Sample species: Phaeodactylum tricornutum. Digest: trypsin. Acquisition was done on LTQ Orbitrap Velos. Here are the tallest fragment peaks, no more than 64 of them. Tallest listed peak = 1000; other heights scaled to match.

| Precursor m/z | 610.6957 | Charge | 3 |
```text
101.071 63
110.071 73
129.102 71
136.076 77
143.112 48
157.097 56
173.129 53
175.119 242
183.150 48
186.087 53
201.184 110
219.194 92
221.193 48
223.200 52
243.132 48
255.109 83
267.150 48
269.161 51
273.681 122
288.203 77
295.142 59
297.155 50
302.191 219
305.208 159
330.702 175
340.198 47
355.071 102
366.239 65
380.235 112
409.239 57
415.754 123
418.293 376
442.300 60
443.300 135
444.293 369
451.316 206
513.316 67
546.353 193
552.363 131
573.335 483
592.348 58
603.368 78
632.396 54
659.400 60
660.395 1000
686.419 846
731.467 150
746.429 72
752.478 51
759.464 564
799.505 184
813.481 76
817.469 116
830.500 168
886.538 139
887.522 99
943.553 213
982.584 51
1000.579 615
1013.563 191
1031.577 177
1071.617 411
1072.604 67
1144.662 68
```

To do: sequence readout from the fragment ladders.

Converting the precursor at m/z 610.6957 (3+) to neutral mass gives 1829.065 Da.

The y ions, taken from the C-terminus, build up from water plus a proton (19.018):
y1 175.119: +156.101 = R
y2 288.203: +113.084 = L/I
y(n) 444.293: +156.090 = a mass that would fit R, or G + V
y(n) 573.335: +129.042 = a mass that would fit E
y(n) 686.419: +113.084 = L/I
y(n) 799.505: +113.086 = L/I
y(n) 886.538: +87.033 = S
y(n) 943.553: +57.015 = G
y(n) 1000.579: +57.026 = G
y(n) 1071.617: +71.038 = A
Subtract the last y ion from the whole peptide (MH+): 758.46 = a gap, left open

b ions: N-terminus first, starting mass one proton (1.007):
b1 418.293: +417.286 = L/I with the terminal +304.21
b2 546.353: +128.060 = Q
b3 603.368: +57.015 = G
b4 660.395: +57.027 = G
b5 759.464: +99.069 = V
b6 830.500: +71.036 = A
b7 887.522: +57.022 = G
b9 1031.577: +144.055 = a mass that would fit G + S
b10 1144.662: +113.085 = L/I

The steps fix [iTRAQ8plex]-LQGGVAGGSLL(129.042 Da)(156.090 Da)LR, where a mass stands for residues that they leave open. Leu and Ile weigh the same, so both are written L.

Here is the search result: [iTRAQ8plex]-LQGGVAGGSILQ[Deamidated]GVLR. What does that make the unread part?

- Q[Deamidated]: calculated 129.043, observed 129.042
- GV: calculated 156.090, observed 156.090
Whole peptide: calculated 1829.068 Da, measured 1829.065.

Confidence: 99%
Identified fragments: 101.071 is imm(Q), 129.102 is int(GV-CO), 157.097 is int(GV), 175.119 is y1, 186.087 is int(QG), 243.132 is int(LQ[Deamidated]), 288.203 is y2, 418.293 is b1, 444.293 is y4, 546.353 is b2, 573.335 is y5, 603.368 is b3, 660.395 is b4, 686.419 is y6, 731.467 is a5, 759.464 is b5, 799.505 is y7, 813.481 is b6-NH3, 830.500 is b6, 886.538 is y8, 887.522 is b7, 943.553 is y9, 1000.579 is y10, 1013.563 is b9-H2O, 1031.577 is b9, 1071.617 is y11, 1144.662 is b10